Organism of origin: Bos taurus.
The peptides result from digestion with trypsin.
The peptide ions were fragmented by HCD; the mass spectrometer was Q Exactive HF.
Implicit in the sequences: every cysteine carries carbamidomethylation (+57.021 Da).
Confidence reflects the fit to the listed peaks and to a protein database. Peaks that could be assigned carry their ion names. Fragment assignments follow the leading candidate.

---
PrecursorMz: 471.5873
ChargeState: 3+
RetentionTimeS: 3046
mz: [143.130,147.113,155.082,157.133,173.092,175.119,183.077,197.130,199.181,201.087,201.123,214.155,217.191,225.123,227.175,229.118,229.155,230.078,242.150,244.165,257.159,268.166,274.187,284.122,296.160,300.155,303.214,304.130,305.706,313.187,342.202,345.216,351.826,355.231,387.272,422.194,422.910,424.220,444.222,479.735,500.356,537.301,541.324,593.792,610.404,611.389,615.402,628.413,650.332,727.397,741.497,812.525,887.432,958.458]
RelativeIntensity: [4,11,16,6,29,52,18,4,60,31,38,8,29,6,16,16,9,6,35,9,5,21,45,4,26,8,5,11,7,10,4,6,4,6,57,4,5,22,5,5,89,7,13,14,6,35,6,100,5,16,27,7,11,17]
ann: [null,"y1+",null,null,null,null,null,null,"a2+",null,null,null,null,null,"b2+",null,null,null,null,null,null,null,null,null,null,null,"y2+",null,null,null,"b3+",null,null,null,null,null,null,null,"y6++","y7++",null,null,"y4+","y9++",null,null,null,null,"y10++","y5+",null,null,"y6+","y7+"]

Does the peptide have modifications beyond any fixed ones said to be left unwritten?
No modifications to list.

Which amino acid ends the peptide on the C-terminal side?
Lysine (K).

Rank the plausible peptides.
LLDIACWTHRK
Estimated probability: 0.99
Apparently also in the isolation window: EAIQLIVR (2+), giving 175.119 (y1+), 201.087 (b2+), 274.187 (y2+), 387.272 (y3+), 500.356 (y4+), 628.413 (y5+), 741.497 (y6+)